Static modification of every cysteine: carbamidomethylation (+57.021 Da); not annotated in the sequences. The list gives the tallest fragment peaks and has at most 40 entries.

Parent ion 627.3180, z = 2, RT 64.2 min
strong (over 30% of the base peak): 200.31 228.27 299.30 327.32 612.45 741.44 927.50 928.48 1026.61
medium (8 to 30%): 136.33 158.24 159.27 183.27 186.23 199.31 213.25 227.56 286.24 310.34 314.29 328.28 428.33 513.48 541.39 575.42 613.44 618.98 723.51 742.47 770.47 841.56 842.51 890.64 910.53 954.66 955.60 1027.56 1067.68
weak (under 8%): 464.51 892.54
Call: NLVWEALNTHG (prob. 99%)
Error: +1.1 ppm | Explained intensity: 74% | Backbone bonds with an ion: 8 of 10 | Organism: Arabidopsis thaliana | Neutral mass: 1252.621 Da
What each peak is: a2 at 200.31; y2 at 213.25; b2 at 228.27; a3 at 299.30; b3-NH3 at 310.34; y3 at 314.29; b3 at 327.32; y4 at 428.33; y8++ at 464.51; b4 at 513.48; y5 at 541.39; y6 at 612.45; y6 iso1 at 613.44; y7-H2O at 723.51; y7 at 741.44; y7 iso1 at 742.47; y8-NH3 at 910.53; y8 at 927.50; y8 iso1 at 928.48; y9 at 1026.61; y9 iso1 at 1027.56

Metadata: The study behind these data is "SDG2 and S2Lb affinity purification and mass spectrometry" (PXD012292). Species: Arabidopsis thaliana. Affinity purification-mass spectrometry was used to identify proteins interacting with the Arabidopsis histone H3K4 methyltransferase SDG2 and the COMPASS-like subunit S2Lb. Immunoprecipitates from myc-SDG2 and S2Lb-GFP expressing seedlings were compared with wild-type seedling controls across biological replicates. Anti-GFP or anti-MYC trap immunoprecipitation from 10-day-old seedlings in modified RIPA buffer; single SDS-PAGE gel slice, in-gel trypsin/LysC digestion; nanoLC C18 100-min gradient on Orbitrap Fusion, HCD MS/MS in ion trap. Recorded for this sample: material: seedlings; time: 10 days old. The digesting enzyme was trypsin. Measured on Orbitrap Fusion. Fragment masses are of low resolution, good to about 0.5 m/z.